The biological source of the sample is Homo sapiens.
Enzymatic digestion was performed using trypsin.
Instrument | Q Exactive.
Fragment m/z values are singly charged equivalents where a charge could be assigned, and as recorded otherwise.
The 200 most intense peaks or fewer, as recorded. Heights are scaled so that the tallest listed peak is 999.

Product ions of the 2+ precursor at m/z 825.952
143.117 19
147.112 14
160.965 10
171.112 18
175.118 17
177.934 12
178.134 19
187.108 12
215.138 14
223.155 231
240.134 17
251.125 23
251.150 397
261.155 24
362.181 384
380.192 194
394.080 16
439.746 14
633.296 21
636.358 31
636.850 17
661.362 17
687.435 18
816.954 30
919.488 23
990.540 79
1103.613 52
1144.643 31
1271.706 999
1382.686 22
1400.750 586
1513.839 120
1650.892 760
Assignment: HLEPALAFQLELNR
Confidence in the match: 0.99
Calculated monoisotopic mass: 1649.8889 Da; Explained intensity: 92%; Bonds covered: 7 of 13; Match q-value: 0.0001; Neutral mass: 1649.889 Da; Residues whose order the peaks leave open: P4-A5, F8-N13
Matched peaks: {"175.118": "y1", "919.488": "y7", "990.540": "y8", "1103.613": "y9", "1271.706": "y11", "636.358": "y11++", "1400.750": "y12", "1513.839": "y13", "251.150": "b2", "380.192": "b3", "661.362": "b6", "362.181": "b3-H2O", "223.155": "a2", "1650.892": "prec"}